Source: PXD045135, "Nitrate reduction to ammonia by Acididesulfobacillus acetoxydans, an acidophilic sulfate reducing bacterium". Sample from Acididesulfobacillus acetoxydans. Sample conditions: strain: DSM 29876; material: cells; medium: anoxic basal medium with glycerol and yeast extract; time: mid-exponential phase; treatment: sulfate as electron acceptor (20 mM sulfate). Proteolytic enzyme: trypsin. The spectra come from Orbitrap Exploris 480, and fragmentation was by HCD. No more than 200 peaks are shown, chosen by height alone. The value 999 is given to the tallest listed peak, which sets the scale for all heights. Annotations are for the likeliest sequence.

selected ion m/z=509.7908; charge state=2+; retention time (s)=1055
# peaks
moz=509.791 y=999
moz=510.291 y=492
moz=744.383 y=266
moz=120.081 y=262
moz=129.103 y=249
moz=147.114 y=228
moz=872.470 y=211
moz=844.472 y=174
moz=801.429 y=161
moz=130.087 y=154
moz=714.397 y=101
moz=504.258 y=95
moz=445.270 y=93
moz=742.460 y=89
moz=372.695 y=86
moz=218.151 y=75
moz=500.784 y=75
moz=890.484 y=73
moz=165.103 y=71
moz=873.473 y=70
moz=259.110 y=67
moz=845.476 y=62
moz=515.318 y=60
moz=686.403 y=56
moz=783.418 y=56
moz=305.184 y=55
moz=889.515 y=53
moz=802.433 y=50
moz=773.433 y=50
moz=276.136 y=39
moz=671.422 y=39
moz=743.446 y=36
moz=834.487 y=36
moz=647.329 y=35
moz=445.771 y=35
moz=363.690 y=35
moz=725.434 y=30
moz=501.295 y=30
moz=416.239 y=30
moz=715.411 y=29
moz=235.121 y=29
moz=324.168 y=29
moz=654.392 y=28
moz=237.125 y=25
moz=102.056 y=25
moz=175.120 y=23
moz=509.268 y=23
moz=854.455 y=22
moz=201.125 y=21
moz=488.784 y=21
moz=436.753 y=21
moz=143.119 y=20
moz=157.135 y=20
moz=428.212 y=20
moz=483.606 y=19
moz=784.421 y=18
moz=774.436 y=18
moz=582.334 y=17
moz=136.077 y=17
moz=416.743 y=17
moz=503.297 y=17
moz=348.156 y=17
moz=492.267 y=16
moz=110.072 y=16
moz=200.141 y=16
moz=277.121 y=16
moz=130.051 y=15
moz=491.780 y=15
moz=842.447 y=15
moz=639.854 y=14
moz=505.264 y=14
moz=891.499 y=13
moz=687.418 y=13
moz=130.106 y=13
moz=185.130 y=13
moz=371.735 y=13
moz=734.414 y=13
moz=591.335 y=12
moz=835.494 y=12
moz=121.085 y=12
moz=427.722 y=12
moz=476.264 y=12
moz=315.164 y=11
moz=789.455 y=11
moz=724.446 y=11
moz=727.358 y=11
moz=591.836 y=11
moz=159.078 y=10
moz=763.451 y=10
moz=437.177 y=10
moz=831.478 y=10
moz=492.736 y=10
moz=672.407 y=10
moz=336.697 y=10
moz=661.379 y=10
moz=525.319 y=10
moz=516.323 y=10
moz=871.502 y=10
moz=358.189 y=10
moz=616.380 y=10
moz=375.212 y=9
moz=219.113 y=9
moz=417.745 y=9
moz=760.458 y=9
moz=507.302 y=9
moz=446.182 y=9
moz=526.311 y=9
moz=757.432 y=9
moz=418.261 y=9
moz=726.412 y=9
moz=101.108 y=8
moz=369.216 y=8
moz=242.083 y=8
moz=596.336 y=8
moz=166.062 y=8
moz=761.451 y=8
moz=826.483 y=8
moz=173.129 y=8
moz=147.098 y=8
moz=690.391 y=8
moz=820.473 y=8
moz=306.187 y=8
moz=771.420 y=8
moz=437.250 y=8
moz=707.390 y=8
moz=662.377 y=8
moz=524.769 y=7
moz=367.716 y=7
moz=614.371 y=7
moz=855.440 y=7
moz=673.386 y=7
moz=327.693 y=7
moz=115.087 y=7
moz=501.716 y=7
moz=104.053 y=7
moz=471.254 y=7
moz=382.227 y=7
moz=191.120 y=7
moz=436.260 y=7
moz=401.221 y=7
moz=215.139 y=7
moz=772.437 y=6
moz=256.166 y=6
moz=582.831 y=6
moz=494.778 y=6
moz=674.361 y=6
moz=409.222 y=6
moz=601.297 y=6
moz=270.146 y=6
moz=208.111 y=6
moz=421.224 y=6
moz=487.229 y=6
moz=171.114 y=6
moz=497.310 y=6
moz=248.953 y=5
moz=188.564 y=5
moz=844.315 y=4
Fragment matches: 101.108 [imm K], 102.056 [a1], 120.081 [imm F], 121.085 [imm F isotope], 129.103 [y1-18], 130.051 [b1], 130.087 [y1-17], 130.106 [y1-18 isotope], 147.114 [y1], 159.078 [int SA], 191.120 [int FA-28], 200.141 [y2-18], 201.125 [y2-17], 218.151 [y2], 219.113 [int FA], 259.110 [b2-18], 277.121 [b2], 305.184 [y3], 306.187 [y3 isotope], 348.156 [b3], 369.216 [int PLSA], 371.735 [y7^2+], 401.221 [b7^2+], 436.260 [y8-18^2+], 436.753 [y8-17^2+], 445.270 [y8^2+], 445.771 [y8^2+ isotope], 476.264 [a4], 487.229 [b4-17], 497.310 [y5-18], 500.784 [precursor-18^2+], 504.258 [b4], 505.264 [b4 isotope], 509.791 [precursor^2+], 510.291 [precursor^2+ isotope], 515.318 [y5], 654.392 [y6-17], 671.422 [y6], 686.403 [a6], 714.397 [b6], 724.446 [y7-18], 725.434 [y7-17], 742.460 [y7], 773.433 [a7], 774.436 [a7 isotope], 783.418 [b7-18], 784.421 [b7-18 isotope], 801.429 [b7], 802.433 [b7 isotope], 844.472 [a8], 845.476 [a8 isotope], 854.455 [b8-18], 855.440 [b8-17], 872.470 [b8], 873.473 [b8 isotope]
Top candidate: (+42.01)-SFARPLSAK, probability 0.99
PTMs: acetylation on the N-terminus; Formula: C46H75N13O13; Theoretical neutral mass: 1017.5607 Da; Share of listed intensity explained: 71%; Source protein: Lipoteichoic acid synthase-like (DEACI_0518, A0A8S0XAS1); Taxon: Acididesulfobacillus acetoxydans; Neutral mass: 1017.567 Da
Probably mixed in: AIAFLKAER, charge 2, m/z 509.81; its peaks: 175.120 [y1], 185.130 [b2], 256.166 [b3], 503.297 [y4], 516.323 [b5], 616.380 [y5], 763.451 [y6], 834.487 [y7]